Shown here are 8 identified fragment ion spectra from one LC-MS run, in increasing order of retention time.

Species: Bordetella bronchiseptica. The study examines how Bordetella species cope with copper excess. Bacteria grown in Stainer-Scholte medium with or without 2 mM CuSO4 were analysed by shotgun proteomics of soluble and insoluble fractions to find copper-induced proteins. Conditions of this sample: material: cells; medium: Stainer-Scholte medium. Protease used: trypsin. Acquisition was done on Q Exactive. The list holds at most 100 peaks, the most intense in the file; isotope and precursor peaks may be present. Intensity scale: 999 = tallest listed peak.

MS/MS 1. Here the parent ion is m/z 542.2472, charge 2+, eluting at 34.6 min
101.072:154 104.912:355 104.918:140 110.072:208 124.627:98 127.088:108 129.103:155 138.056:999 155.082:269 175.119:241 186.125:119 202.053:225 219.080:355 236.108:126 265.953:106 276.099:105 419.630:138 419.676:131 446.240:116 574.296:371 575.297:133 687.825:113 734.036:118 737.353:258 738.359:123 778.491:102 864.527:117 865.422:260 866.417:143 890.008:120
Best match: AM(+15.99)QYGAEAAR
Assignment confidence: 0.99
Molecular formula: C44H70N14O16S
Mass error: -1.5 ppm
Explained intensity: 40%
Protein: Argininosuccinate synthase (argG, Q7WKW7)
Annotation: y6 = 574.296, b2 = 219.080, b2-CH4SO = 155.082, y8 = 865.422, y7 = 737.353, y1 = 175.119, immonium Q = 101.072, y8 iso1 = 866.417, y6 iso1 = 575.297, y7 iso1 = 738.359, y4 = 446.240

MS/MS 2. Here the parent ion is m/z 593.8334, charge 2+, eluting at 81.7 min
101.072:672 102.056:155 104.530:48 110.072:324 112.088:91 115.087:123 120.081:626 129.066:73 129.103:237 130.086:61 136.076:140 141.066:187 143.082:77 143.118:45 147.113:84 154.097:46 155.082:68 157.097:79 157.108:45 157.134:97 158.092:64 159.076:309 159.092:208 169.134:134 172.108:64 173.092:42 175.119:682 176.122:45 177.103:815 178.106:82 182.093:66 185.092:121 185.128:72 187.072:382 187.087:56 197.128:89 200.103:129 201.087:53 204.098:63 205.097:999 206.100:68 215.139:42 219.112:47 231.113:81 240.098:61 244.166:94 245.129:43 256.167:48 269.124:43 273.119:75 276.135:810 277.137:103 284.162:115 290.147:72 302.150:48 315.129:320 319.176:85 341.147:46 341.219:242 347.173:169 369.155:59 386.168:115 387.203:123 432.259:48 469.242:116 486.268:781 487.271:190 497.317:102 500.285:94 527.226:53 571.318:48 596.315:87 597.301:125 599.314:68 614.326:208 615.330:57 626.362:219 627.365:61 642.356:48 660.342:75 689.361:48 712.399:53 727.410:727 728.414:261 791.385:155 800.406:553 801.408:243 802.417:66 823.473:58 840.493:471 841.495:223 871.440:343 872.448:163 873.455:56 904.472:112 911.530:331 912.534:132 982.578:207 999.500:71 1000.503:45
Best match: GFAALTERPPK
Assignment confidence: 0.99
Molecular formula: C54H87N15O15
Mass error: +1.4 ppm
Explained intensity: 44%
Protein: Carnitinyl-CoA dehydratase (BB4082, A0A0H3LRQ6)
Annotation: b2 = 205.097, a2 = 177.103, b3 = 276.135, y6 = 727.410, immonium F = 120.081, y7 = 840.493, y8 = 911.530, y6 iso1 = 728.414, y3 = 341.219, y1-H2O = 129.103, y7 iso1 = 841.495, y5 = 626.362, y9 = 982.578, b4 = 347.173, immonium E = 102.056, y8 iso1 = 912.534, b3 iso1 = 277.137, y4 = 497.317, y2 = 244.166, int LTER = 500.285, immonium R-NH3 = 112.088, a4 = 319.176, y1 = 147.113, a2 iso1 = 178.106, b2 iso1 = 206.100, y5 iso1 = 627.365, y1-NH3 = 130.086, y7-NH3 = 823.473, b2-H2O = 187.087, int AAL = 256.167
Likely co-fragmented peptide: GEQAWQPVDR, 2+, precursor 593.29. Ions: y1 = 175.119, b2 = 187.072, y2 = 290.147, b3 = 315.129, b4 = 386.168, y4 = 486.268, y5 = 614.326, y6 = 800.406, y7 = 871.440, y8 = 999.500

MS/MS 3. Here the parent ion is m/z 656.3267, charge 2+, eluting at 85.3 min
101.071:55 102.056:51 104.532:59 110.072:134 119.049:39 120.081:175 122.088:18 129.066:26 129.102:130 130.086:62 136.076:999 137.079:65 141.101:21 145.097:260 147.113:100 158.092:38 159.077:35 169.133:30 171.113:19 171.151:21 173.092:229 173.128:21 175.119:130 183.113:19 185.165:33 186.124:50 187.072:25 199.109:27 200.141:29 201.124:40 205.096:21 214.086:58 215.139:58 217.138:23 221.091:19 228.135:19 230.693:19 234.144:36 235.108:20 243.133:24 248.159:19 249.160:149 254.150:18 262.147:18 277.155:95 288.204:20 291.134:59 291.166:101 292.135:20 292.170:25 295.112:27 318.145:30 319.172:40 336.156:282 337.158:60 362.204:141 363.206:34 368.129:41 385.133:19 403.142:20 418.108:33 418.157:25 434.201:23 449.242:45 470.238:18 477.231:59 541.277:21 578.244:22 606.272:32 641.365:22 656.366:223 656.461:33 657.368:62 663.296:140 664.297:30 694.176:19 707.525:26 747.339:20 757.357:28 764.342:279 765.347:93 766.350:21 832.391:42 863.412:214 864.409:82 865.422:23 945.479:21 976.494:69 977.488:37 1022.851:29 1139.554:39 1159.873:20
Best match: TAYLVTGEDAGSK
Assignment confidence: 0.99
Molecular formula: C56H90N14O22
Mass error: +2.6 ppm
Explained intensity: 66%
Protein: DNA ligase (ligA, Q7WCJ7)
Annotation: immonium Y = 136.076, b3 = 336.156, y8 = 764.342, a2 = 145.097, b2 = 173.092, y9 = 863.412, int YL-CO = 249.160, y4 = 362.204, y7 = 663.296, y1-H2O = 129.102, y3 = 291.166, y1 = 147.113, int YL = 277.155, y8 iso1 = 765.347, y9 iso1 = 864.409, y10 = 976.494, immonium Y iso1 = 137.079, y1-NH3 = 130.086, b3 iso1 = 337.158, y5 = 477.231, int AG-CO = 101.071, immonium E = 102.056, b4 = 449.242, int VT = 201.124, y11 = 1139.554, y2 = 234.144, int TG = 159.077, y4 iso1 = 363.206, y6 = 606.272, b3-H2O = 318.145, y7 iso1 = 664.297, int AG = 129.066, int GE = 187.072, y3 iso1 = 292.170, y8 iso2 = 766.350, int VT-CO = 173.128, int AY = 235.108, int VT-H2O = 183.113

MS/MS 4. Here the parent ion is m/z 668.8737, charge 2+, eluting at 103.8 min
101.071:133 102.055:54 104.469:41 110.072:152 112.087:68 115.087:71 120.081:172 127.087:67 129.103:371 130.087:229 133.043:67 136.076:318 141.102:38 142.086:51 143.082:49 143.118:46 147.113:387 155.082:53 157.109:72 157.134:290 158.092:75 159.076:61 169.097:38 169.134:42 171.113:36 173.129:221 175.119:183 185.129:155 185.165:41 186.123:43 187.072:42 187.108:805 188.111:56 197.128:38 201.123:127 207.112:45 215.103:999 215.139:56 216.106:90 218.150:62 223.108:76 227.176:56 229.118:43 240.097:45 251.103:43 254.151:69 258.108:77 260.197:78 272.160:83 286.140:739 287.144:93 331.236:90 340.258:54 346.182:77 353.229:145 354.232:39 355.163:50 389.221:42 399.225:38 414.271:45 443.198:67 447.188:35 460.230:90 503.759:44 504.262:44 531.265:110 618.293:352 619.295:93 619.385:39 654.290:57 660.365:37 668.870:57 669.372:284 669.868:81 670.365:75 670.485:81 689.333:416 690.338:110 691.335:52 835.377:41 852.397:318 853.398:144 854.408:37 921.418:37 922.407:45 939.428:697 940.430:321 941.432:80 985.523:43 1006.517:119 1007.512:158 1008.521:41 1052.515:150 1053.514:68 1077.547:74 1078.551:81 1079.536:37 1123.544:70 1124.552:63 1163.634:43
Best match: RPVPPAC(+57.02)LDALK
Assignment confidence: 0.90
Molecular formula: C59H101N17O16S
Mass error: -0.3 ppm
Explained intensity: 15%
Protein: D-lactate dehydrogenase (cytochrome) (BB1937, A0A0H3LM41)
Annotation: y1 = 147.113, y1-H2O = 129.103, y1-NH3 = 130.087, b3 = 353.229, b9 = 1006.517, y3 = 331.236, b10 iso1 = 1078.551, y2 = 260.197, b10 = 1077.547, immonium R-NH3 = 112.087, immonium C(cam) = 133.043, p^2 = 668.870, b9^2 = 503.759, b9^2 iso1 = 504.262, b3 iso1 = 354.232, p-NH3^2 = 660.365
Likely co-fragmented peptide: DVALSYASANGGGR, 2+, precursor 669.32. Ions: y1 = 175.119, b2 = 215.103, b3 = 286.140, y4 = 346.182, b4 = 399.225, y6 = 531.265, y7 = 618.293, y8 = 689.333, y9 = 852.397, y10 = 939.428, y11 = 1052.515, y12 = 1123.544

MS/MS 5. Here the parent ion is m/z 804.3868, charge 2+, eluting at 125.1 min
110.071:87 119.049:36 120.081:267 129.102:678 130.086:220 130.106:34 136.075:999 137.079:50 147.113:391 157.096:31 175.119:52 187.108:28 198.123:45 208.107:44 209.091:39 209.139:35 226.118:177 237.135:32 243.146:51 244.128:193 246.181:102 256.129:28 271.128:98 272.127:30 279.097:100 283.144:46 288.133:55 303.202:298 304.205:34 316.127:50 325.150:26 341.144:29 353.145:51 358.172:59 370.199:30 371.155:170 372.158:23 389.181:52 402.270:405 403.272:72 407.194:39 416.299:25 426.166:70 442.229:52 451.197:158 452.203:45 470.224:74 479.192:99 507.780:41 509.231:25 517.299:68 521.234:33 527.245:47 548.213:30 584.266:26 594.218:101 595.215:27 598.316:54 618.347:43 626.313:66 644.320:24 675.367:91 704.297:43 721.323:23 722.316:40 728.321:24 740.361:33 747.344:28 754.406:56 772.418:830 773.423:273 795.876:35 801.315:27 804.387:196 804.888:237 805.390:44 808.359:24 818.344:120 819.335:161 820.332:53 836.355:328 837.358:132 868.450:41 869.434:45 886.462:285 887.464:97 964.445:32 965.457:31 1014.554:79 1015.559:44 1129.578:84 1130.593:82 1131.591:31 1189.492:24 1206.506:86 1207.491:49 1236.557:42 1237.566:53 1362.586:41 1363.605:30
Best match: (-17.03)-QGFYDKNPGTDVGVK
Assignment confidence: 0.99
Molecular formula: C72H106N18O24
Mass error: -2.3 ppm
Explained intensity: 83%
Protein: sn-glycerol-3-phosphate-binding periplasmic protein UgpB (L490_2727, A0ABR4RK66)
Annotation: immonium Y = 136.075, y8 = 772.418, y1-H2O = 129.102, y4 = 402.270, y1 = 147.113, b7 = 836.355, y3 = 303.202, y9 = 886.462, y8 iso1 = 773.423, immonium F = 120.081, p^2 iso1 = 804.888, y1-NH3 = 130.086, p^2 = 804.387, int DK = 244.128, int PGTD = 371.155, b7-NH3 = 819.335, a4 = 451.197, b7 iso1 = 837.358, b7-H2O = 818.344, y2 = 246.181, b5 = 594.218, int YD = 279.097, b4 = 479.192, y9 iso1 = 887.464, y7 = 675.367, b11 = 1206.506, y11 = 1129.578, y10 = 1014.554, int PGTDV = 470.224, y4 iso1 = 403.272, int FYD = 426.166, y5 = 517.299, int DKN = 358.172, y8-H2O = 754.406, a3 = 288.133, b7-NH3 iso1 = 820.332, int KN = 243.146, b3 = 316.127, immonium Y iso1 = 137.079, int PGTDVG = 527.245, y9-NH3 = 869.434, a4 iso1 = 452.203, p^2 iso2 = 805.390, y10 iso1 = 1015.559, b6-H2O = 704.297, y6 = 618.347, y9-H2O = 868.450, b13 = 1362.586, y10^2 = 507.780, b6 = 722.316, int YDK = 407.194, p-NH3^2 = 795.876, y1-H2O iso1 = 130.106, y3 iso1 = 304.205, int YDKN = 521.234, y14-NH3^2 = 740.361, int VG = 157.096, int PGT = 256.129, a7 = 808.359, int PGTD iso1 = 372.158

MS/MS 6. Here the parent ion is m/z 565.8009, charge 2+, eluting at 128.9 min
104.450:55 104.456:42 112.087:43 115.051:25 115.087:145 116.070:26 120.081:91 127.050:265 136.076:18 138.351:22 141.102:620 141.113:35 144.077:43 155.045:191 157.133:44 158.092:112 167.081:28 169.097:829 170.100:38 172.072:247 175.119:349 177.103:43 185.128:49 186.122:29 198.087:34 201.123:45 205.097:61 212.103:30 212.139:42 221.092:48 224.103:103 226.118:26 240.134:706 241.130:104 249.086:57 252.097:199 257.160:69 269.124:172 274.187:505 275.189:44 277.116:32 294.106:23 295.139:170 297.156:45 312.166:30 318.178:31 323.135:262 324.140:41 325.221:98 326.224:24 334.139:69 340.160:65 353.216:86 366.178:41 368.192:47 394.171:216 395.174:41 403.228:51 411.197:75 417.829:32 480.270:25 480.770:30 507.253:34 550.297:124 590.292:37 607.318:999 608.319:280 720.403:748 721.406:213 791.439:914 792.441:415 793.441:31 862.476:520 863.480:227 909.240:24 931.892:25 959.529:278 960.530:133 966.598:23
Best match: GNPAALGFEVR
Assignment confidence: 0.99
Molecular formula: C50H79N15O15
Mass error: -0.7 ppm
Explained intensity: 87%
Protein: Serine--tRNA ligase (serS, Q7WCM7)
Annotation: y5 = 607.318, y7 = 791.439, int PA = 169.097, y6 = 720.403, int PAA = 240.134, int PA-CO = 141.102, y8 = 862.476, y2 = 274.187, y7 iso1 = 792.441, y1 = 175.119, y5 iso1 = 608.319, y9 = 959.529, b4-NH3 = 323.135, b2 = 172.072, y8 iso1 = 863.480, b5-NH3 = 394.171, y6 iso1 = 721.406, b3-NH3 = 252.097, b2-NH3 = 155.045, b3 = 269.124, y9 iso1 = 960.530, y4 = 550.297, y1-NH3 = 158.092, a3 = 241.130, immonium F = 120.081, int PAAL = 353.216, b5 = 411.197, int GFE = 334.139, y2-NH3 = 257.160, b4 = 340.160, int GF = 205.097, y3 = 403.228, int AL = 185.128, y2 iso1 = 275.189, int AL-CO = 157.133, immonium R-NH3 = 112.087, int GF-CO = 177.103, a2 = 144.077, b5-NH3 iso1 = 395.174, b4-NH3 iso1 = 324.140, int PA iso1 = 170.100, y5-NH3 = 590.292, b6-NH3 = 507.253, int FE = 277.116, y7 iso2 = 793.441, int LGF = 318.178, int NP = 212.103, a4 = 312.166, y9^2 = 480.270

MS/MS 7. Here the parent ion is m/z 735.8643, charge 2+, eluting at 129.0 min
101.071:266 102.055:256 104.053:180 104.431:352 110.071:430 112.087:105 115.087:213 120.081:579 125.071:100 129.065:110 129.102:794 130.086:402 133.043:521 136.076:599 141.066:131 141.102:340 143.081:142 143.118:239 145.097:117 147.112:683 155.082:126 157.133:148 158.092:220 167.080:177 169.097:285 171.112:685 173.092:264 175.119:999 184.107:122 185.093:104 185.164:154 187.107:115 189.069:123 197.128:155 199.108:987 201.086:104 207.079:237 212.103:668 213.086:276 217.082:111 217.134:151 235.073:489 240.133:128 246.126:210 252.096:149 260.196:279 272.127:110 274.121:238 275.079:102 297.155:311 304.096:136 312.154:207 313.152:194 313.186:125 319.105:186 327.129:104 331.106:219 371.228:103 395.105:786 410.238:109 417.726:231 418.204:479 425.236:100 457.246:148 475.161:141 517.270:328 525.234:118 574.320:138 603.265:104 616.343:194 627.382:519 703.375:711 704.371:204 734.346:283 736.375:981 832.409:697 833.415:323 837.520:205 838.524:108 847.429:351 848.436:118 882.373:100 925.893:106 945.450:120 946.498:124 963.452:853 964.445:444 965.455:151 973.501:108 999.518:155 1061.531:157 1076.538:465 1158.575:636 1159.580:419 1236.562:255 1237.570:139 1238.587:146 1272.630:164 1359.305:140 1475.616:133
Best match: TPNPDVLC(+57.02)NAEIK
Assignment confidence: 0.99
Molecular formula: C62H103N17O22S
Mass error: -3.0 ppm
Explained intensity: 25%
Protein: tRNA-specific 2-thiouridylase MnmA (mnmA, Q7U387)
Annotation: b2 = 199.108, y1-H2O = 129.102, a2 = 171.112, y1 = 147.112, y10 = 1158.575, immonium C(cam) = 133.043, y10 iso1 = 1159.580, y1-NH3 = 130.086, y7 = 847.429, y2 = 260.196, immonium E = 102.055, b3 = 313.152, y11 = 1272.630, y9 = 1061.531, y5 = 574.320, y8 = 946.498, y7 iso1 = 848.436, b5 = 525.234, y3-H2O = 371.228
Likely co-fragmented peptide: M(+15.99)SC(+57.02)LMESVVGGER, 2+, precursor 735.82. Ions: y1 = 175.119, b2 = 235.073, b3 = 395.105, y4 = 418.204, y5 = 517.270, y6 = 616.343, y7 = 703.375, y8 = 832.409, y9 = 963.452, y10 = 1076.538, y11 = 1236.562

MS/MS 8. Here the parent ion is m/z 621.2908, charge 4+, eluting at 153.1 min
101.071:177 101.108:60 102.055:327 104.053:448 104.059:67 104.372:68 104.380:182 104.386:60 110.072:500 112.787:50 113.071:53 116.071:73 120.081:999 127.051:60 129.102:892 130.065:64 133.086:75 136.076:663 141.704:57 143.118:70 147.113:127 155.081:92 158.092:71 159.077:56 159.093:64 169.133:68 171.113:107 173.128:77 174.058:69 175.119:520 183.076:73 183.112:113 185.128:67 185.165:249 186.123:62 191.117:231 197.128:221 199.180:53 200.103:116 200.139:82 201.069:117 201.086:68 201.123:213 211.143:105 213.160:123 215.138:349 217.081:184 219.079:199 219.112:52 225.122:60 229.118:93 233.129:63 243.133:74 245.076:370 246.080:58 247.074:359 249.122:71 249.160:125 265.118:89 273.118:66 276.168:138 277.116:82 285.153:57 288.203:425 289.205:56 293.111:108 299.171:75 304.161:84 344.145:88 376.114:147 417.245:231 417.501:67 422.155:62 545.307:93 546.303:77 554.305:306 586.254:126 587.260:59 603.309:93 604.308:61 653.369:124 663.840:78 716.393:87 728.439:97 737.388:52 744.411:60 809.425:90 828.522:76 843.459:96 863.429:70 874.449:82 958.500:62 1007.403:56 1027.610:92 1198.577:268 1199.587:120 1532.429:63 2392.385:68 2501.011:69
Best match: MDEVIYEEFKGTGNSEVHLER
Assignment confidence: 0.90
Molecular formula: C107H164N28O38S
Mass error: -5.7 ppm
Explained intensity: 40%
Protein: Transcription termination factor Rho (rho, A0ABR4RBF0)
Annotation: immonium F = 120.081, immonium Y = 136.076, y1 = 175.119, immonium H = 110.072, immonium M = 104.053, b2 = 247.074, immonium E = 102.055, y4 = 554.305, y11 = 1198.577, y3 = 417.245, a2 = 219.079, b3 = 376.114, y5 = 653.369, y11 iso1 = 1199.587, int DEV = 344.145, y2 = 304.161, y12^2 = 663.840, y1-NH3 = 158.092, int TGN = 273.118, int YEE = 422.155, immonium K = 101.108